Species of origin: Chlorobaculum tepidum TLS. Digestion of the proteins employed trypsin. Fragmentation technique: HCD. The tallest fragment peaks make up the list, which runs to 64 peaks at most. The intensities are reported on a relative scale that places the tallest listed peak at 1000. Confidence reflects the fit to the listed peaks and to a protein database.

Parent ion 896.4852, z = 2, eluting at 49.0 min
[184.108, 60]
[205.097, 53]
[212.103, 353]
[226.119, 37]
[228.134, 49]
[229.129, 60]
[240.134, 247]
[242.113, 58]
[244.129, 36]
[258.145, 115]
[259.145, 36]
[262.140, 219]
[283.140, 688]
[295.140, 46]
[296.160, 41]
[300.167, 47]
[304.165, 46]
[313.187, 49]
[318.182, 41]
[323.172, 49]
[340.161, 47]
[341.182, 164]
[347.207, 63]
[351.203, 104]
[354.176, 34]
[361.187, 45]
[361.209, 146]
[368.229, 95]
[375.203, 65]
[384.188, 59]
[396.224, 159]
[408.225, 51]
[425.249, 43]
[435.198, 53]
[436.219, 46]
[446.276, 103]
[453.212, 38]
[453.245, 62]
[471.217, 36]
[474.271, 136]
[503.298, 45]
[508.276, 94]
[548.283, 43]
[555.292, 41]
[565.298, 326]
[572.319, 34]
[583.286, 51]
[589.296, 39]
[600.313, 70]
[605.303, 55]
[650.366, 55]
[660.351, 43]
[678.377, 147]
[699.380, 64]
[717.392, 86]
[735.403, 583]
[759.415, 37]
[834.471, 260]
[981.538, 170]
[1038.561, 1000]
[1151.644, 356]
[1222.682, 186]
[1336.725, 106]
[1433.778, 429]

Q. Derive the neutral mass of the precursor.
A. By the relation M = (m/z − 1.00728) × 2, M is 1790.956 Da.

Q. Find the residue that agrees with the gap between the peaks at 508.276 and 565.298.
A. Between the peaks lies a gap of 57.022, matching glycine (G), for which the residue mass is 57.021.

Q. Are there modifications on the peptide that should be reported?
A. No, there is none to report.

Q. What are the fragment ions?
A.
184.108	internal-PN-CO
205.097	internal-GF
212.103	internal-PN
228.134	internal-GLG
240.134	b3-H2O
244.129	y2-H2O
258.145	b3
262.140	y2
283.140	internal-PNA
304.165	internal-GFV
318.182	internal-IGF
341.182	b4-H2O
361.187	internal-GFVG
361.209	y3
375.203	internal-GLGF
384.188	internal-TPNA
396.224	internal-PNAI
453.245	internal-PNAIG
508.276	y4
565.298	y5
600.313	internal-PNAIGF
660.351	y13-NH3^2
678.377	y6
717.392	y14^2
735.403	y7
834.471	y8
981.538	y9
1038.561	y10
1151.644	y11
1222.682	y12
1336.725	y13
1433.778	y14

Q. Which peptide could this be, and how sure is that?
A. {"VASTPNAIGFVGLGFVDK": "99%"}

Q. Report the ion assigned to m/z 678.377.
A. For m/z 678.377, the assignment is y6: the last 6 residues (LGFVDK), charge 1+.

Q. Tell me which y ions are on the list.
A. y2, y3, y4, y5, y6, y7, y8, y9, y10, y11, y12, y13 and y14.